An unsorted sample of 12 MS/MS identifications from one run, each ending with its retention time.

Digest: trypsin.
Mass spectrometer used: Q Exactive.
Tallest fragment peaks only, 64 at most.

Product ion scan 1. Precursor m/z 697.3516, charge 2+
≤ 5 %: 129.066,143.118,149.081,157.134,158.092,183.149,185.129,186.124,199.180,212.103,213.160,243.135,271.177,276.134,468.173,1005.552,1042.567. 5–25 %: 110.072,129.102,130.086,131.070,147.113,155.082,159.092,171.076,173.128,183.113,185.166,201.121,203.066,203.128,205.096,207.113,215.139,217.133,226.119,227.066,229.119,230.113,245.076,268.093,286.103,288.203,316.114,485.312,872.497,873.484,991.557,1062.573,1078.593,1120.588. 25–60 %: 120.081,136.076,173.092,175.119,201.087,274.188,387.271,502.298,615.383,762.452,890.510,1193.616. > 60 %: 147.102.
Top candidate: AEDSTQFLDVIR (prob. 0.99)
Fragment matches: 175.12 y1 +R, 288.20 y2 +I, 387.27 y3 +V, 502.30 y4 +D, 615.38 y5 +L, 762.45 y6 +F, 890.51 y7 +Q, 991.56 y8 +T, 1078.59 y9 +S, 1193.62 y10 +D, 201.09 b2 +AE, 316.11 b3 +D, 158.09 y1-17, 271.18 y2-17, 872.50 y7-18, 873.48 y7-17, 173.09 a2, 185.17 internal-VI-28, 203.07 internal-DS, 212.10 internal-TQ-18, 213.16 internal-VI, 227.07 internal-ED-18, 229.12 internal-LD, 230.11 internal-TQ, 245.08 internal-ED, 276.13 internal-QF, 120.08 immonium F
Retention time: 27.9 min

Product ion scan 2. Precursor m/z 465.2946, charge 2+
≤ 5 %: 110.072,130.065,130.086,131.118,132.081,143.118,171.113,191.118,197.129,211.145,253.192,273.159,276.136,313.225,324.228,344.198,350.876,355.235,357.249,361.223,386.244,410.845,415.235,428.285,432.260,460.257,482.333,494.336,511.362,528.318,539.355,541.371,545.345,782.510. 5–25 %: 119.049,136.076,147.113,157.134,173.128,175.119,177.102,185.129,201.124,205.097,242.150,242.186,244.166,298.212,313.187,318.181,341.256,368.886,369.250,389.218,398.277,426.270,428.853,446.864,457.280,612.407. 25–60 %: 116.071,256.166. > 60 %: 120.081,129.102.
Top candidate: FGIALALKP (prob. 0.99)
Fragment matches: 116.07 y1 +P, 244.17 y2 +K, 357.25 y3 +L, 428.29 y4 +A, 541.37 y5 +L, 612.41 y6 +A, 782.51 y8 +GI, 205.10 b2 +FG, 318.18 b3 +I, 389.22 b4 +A, 177.10 a2, 361.22 a4, 242.15 internal-GIA, 256.17 internal-ALA, 298.21 internal-IAL, 313.23 internal-ALK, 355.24 internal-GIAL, 369.25 internal-IALA, 120.08 immonium F
Retention time: 28.8 min

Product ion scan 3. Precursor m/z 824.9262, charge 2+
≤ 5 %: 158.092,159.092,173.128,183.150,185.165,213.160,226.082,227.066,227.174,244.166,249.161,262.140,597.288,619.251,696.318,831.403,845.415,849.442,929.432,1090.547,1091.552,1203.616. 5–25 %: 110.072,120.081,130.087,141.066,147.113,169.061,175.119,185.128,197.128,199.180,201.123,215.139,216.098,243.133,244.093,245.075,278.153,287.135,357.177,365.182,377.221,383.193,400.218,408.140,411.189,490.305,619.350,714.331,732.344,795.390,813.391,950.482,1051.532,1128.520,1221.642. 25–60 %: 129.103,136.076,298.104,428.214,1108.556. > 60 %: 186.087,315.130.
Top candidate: ANEIIGTTTEELVMK (prob. 0.99)
Fragment matches: 147.11 y1 +K, 278.15 y2 +M, 377.22 y3 +V, 490.31 y4 +L, 619.35 y5 +E, 849.44 y7 +TE, 950.48 y8 +T, 1051.53 y9 +T, 1108.56 y10 +G, 1221.64 y11 +I, 186.09 b2 +AN, 315.13 b3 +E, 428.21 b4 +I, 129.10 y1-18, 130.09 y1-17, 1090.55 y10-18, 1203.62 y11-18, 169.06 b2-17, 298.10 b3-17, 411.19 b4-17, 158.09 a2, 287.14 a3, 400.22 a4, 185.17 internal-LV-28, 199.18 internal-II-28, 213.16 internal-LV, 215.14 internal-EI-28, 216.10 internal-NE-28, 226.08 internal-NE-18, 227.17 internal-II, 243.13 internal-EI, 244.09 internal-NE, 357.18 internal-NEI, 1091.55 y10-18 isotope
Retention time: 26.8 min

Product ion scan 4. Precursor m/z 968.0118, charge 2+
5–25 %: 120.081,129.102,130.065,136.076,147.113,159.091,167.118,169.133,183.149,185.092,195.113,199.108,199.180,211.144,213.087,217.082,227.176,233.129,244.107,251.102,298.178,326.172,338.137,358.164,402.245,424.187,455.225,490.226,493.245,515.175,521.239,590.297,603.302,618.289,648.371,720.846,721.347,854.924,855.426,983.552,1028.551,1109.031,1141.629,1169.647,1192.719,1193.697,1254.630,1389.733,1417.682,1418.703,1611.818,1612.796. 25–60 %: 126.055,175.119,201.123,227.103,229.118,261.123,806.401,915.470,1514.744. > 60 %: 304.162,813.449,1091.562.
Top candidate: LLPPPYYPSWVVFSNR (prob. 0.99)
Fragment matches: 175.12 y1 +R, 1091.56 y9, 1254.63 y10 +Y, 1417.68 y11 +Y, 1514.74 y12 +P, 806.40 y13^2+ +P, 854.92 y14^2+ +P, 227.18 b2 +LL, 1028.55 b9, 199.18 a2, 424.19 internal-PYY, 521.24 internal-PPYY, 618.29 internal-PPPYY, 120.08 immonium F, 136.08 immonium Y, 159.09 immonium W, 855.43 y14^2+ isotope
Retention time: 37.0 min

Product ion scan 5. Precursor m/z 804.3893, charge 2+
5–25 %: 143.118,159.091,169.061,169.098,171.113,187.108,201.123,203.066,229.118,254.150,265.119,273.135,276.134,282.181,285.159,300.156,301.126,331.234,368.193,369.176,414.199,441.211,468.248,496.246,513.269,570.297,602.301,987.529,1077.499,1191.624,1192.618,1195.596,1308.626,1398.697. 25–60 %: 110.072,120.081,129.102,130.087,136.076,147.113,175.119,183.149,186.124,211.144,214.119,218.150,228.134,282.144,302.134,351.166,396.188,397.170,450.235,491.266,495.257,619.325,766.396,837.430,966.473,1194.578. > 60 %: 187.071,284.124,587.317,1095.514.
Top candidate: EGLNVEEAFQC(+57.02)IAK (prob. 0.99)
Fragment matches: 147.11 y1 +K, 218.15 y2 +A, 331.23 y3 +I, 491.27 y4 +C(+57.02), 619.33 y5 +Q, 766.40 y6 +F, 837.43 y7 +A, 966.47 y8 +E, 1095.51 y9 +E, 1194.58 y10 +V, 1308.63 y11 +N, 187.07 b2 +EG, 300.16 b3 +L, 414.20 b4 +N, 513.27 b5 +V, 129.10 y1-18, 130.09 y1-17, 201.12 y2-17, 602.30 y5-17, 1077.50 y9-18, 169.06 b2-18, 282.14 b3-18, 396.19 b4-18, 397.17 b4-17, 495.26 b5-18, 143.12 internal-GL-28, 171.11 internal-GL, 186.12 internal-NV-28, 214.12 internal-NV, 228.13 internal-LN, 229.12 internal-VE, 276.13 internal-FQ, 120.08 immonium F
Retention time: 31.4 min

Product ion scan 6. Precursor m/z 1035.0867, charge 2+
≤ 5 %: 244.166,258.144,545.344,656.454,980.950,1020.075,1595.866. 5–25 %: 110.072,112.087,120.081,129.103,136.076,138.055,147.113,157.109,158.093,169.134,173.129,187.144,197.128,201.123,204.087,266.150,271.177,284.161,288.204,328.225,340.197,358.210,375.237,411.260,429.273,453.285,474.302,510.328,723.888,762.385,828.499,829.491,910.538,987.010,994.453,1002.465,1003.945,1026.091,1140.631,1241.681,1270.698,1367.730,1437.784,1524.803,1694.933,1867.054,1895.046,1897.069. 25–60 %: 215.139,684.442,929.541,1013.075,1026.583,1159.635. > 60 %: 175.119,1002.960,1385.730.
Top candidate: TLLTVRPETETPVSAVSIR (prob. 0.99)
Fragment matches: 175.12 y1 +R, 288.20 y2 +I, 375.24 y3 +S, 474.30 y4 +V, 545.34 y5 +A, 828.50 y8 +PVS, 929.54 y9 +T, 1159.64 y11 +TE, 1385.73 y13 +PE, 215.14 b2 +TL, 328.23 b3 +L, 429.27 b4 +T, 684.44 b6 +VR, 910.54 b8 +PE, 1140.63 b10 +TE, 1241.68 b11 +T, 1437.78 b13 +PV, 1524.80 b14 +S, 1595.87 b15 +A, 1694.93 b16 +V, 1895.05 b18 +SI, 157.11 y1-18, 158.09 y1-17, 271.18 y2-17, 358.21 y3-17, 1367.73 y13-18, 197.13 b2-18, 411.26 b4-18, 510.33 b5-18, 187.14 a2, 1867.05 a18, 1026.09 p-18^2+, 1026.58 p-17^2+, 173.13 internal-TV-28, 201.12 internal-TV, 258.14 internal-VSA, 266.15 internal-PVS-18, 284.16 internal-PVS, 112.09 immonium R-17
Retention time: 24.3 min

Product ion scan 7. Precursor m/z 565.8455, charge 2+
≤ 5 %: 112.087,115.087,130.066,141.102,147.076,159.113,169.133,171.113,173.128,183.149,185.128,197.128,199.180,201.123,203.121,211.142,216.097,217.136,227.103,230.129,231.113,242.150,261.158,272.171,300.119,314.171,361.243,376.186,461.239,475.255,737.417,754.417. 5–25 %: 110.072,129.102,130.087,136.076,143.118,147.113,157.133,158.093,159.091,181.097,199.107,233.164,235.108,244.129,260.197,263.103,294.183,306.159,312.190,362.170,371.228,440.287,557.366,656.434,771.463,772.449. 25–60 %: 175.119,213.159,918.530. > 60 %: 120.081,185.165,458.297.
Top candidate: VLFDVVPTIK (prob. 0.99)
Fragment matches: 147.11 y1 +K, 260.20 y2 +I, 361.24 y3 +T, 458.30 y4 +P, 557.37 y5 +V, 656.43 y6 +V, 771.46 y7 +D, 918.53 y8 +F, 213.16 b2 +VL, 475.26 b4 +FD, 129.10 y1-18, 130.09 y1-17, 440.29 y4-18, 185.17 a2, 169.13 internal-VP-28, 171.11 internal-PT-28, 181.10 internal-PT-18, 197.13 internal-VP, 199.11 internal-PT, 233.16 internal-LF-28, 235.11 internal-FD-28, 261.16 internal-LF, 263.10 internal-FD, 294.18 internal-PTI-18, 312.19 internal-PTI, 314.17 internal-DVV, 362.17 internal-FDV, 376.19 internal-LFD, 461.24 internal-FDVV, 120.08 immonium F
Retention time: 30.6 min

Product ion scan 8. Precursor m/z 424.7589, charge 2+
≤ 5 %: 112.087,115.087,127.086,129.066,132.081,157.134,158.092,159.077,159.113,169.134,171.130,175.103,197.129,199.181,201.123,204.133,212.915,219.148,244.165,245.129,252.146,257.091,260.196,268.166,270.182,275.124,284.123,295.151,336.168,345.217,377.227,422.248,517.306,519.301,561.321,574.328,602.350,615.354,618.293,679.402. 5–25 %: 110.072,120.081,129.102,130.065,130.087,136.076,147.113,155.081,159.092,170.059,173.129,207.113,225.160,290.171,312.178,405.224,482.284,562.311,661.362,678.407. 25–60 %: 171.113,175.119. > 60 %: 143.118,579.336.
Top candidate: GIVPGLHR (prob. 0.95)
Fragment matches: 175.12 y1 +R, 312.18 y2 +H, 482.28 y4 +GL, 579.34 y5 +P, 290.17 y5^2+, 678.41 y6 +V, 171.11 b2 +GI, 270.18 b3 +V, 158.09 y1-17, 295.15 y2-17, 562.31 y5-17, 143.12 a2, 127.09 internal-PG-28, 155.08 internal-PG, 169.13 internal-VP-28, 197.13 internal-VP, 268.17 internal-PGL, 405.22 internal-PGLH, 110.07 immonium H, 112.09 immonium R-17
Retention time: 12.7 min

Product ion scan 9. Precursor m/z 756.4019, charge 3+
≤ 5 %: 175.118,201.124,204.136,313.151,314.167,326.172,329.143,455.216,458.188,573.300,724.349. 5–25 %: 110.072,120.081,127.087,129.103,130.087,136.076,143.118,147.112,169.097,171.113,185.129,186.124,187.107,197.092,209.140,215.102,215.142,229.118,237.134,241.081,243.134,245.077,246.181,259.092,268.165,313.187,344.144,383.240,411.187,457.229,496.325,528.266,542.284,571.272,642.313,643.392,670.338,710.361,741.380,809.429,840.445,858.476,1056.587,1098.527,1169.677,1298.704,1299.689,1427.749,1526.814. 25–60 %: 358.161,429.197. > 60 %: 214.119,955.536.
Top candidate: VNVDELAVEELTPSQFLHVK (prob. 0.99)
Fragment matches: 147.11 y1 +K, 246.18 y2 +V, 383.24 y3 +H, 496.33 y4 +L, 643.39 y5 +F, 858.48 y7 +SQ, 955.54 y8 +P, 1056.59 y9 +T, 1169.68 y10 +L, 1298.70 y11 +E, 1427.75 y12 +E, 1526.81 y13 +V, 214.12 b2 +VN, 313.19 b3 +V, 670.34 b6 +DEL, 741.38 b7 +A, 840.45 b8 +V, 1098.53 b10 +EE, 129.10 y1-18, 130.09 y1-17, 197.09 b2-17, 411.19 b4-17, 724.35 b7-17, 186.12 a2, 143.12 internal-AV-28, 171.11 internal-AV, 185.13 internal-LA, 187.11 internal-VD-28, 201.12 internal-VE-28, 209.14 internal-HV-28, 215.10 internal-VD, 229.12 internal-VE, 237.13 internal-HV, 241.08 internal-EE-18, 243.13 internal-EL, 245.08 internal-DE, 259.09 internal-EE, 313.15 internal-PSQ, 329.14 internal-NVD, 344.14 internal-VDE, 358.16 internal-DEL, 429.20 internal-DELA, 457.23 internal-VDEL, 458.19 internal-NVDE, 573.30 internal-PSQFL, 710.36 internal-PSQFLH, 110.07 immonium H, 120.08 immonium F
Retention time: 34.5 min

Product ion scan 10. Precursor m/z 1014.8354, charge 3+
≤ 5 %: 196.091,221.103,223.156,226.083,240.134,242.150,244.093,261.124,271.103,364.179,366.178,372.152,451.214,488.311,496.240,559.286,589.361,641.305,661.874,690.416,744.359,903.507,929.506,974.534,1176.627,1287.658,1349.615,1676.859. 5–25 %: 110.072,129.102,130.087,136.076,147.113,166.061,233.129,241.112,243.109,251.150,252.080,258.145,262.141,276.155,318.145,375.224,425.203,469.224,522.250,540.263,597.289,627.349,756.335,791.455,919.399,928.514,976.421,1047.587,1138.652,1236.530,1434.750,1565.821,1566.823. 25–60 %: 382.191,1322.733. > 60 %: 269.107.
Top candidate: MHLSATDYGPYLQNEPSPLHTTTLVEK (prob. 0.99)
Fragment matches: 147.11 y1 +K, 276.16 y2 +E, 375.22 y3 +V, 488.31 y4 +L, 589.36 y5 +T, 690.42 y6 +T, 791.46 y7 +T, 928.51 y8 +H, 1138.65 y10 +PL, 1322.73 y12 +PS, 661.87 y12^2+, 1565.82 y14 +NE, 1287.66 y23^2+, 269.11 b2 +MH, 382.19 b3 +L, 469.22 b4 +S, 540.26 b5 +A, 641.31 b6 +T, 756.34 b7 +D, 919.40 b8 +Y, 976.42 b9 +G, 1236.53 b11 +PY, 1349.62 b12 +L, 129.10 y1-18, 130.09 y1-17, 258.15 y2-18, 1434.75 y13-17, 1676.86 y15-17, 364.18 b3-18, 451.21 b4-18, 522.25 b5-18, 241.11 a2, 223.16 internal-HL-28, 226.08 internal-NE-18, 233.13 internal-PY-28, 242.15 internal-LQ, 243.11 internal-QN, 244.09 internal-NE, 251.15 internal-HL, 261.12 internal-PY, 318.15 internal-YGP, 372.15 internal-QNE, 110.07 immonium H, 136.08 immonium Y, 1566.82 y14 isotope
Retention time: 25.7 min

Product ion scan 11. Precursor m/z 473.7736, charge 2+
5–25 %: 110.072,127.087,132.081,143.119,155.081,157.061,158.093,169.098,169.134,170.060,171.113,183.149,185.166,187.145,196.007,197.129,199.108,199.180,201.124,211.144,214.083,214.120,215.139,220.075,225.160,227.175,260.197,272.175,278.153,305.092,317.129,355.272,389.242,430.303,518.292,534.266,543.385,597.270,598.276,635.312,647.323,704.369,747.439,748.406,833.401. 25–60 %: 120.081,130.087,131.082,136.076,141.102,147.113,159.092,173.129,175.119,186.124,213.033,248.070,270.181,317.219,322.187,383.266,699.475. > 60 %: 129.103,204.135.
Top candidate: SC(+57.02)GVILIGK (prob. 0.99)
Fragment matches: 147.11 y1 +K, 204.14 y2 +G, 317.22 y3 +I, 430.30 y4 +L, 543.39 y5 +I, 699.48 y7 +GV, 248.07 b2 +SC(+57.02), 305.09 b3 +G, 129.10 y1-18, 130.09 y1-17, 186.12 y2-18, 220.08 a2, 270.18 internal-GVI, 317.13 internal-C(+57.02)GV, 383.27 internal-GVIL
Retention time: 18.6 min

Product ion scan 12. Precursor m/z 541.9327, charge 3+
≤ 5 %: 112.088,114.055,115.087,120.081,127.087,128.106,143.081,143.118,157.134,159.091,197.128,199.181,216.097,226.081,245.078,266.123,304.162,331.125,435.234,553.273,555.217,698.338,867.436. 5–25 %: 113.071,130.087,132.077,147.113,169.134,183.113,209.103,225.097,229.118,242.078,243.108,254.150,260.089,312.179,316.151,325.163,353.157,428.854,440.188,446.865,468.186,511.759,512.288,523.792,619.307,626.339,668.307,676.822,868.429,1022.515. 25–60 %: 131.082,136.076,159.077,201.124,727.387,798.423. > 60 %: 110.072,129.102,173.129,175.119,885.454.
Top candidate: ASIDSGAHSATNSLHR (prob. 0.99)
Fragment matches: 175.12 y1 +R, 312.18 y2 +H, 626.34 y5 +NSL, 727.39 y6 +T, 798.42 y7 +A, 885.45 y8 +S, 1022.52 y9 +H, 511.76 y9^2+, 619.31 y12^2+ +SGA, 676.82 y13^2+ +D, 159.08 b2 +AS, 868.43 y8-17, 668.31 y13-17^2+, 254.15 b3-18, 131.08 a2, 173.13 internal-SI-28, 183.11 internal-SI-18, 201.12 internal-SI, 209.10 internal-AH, 216.10 internal-TN, 225.10 internal-HS, 229.12 internal-ID, 242.08 internal-DSG-18, 260.09 internal-DSG, 266.12 internal-GAH, 316.15 internal-SID, 331.13 internal-DSGA, 353.16 internal-SGAH, 110.07 immonium H, 112.09 immonium R-17
Retention time: 8.1 min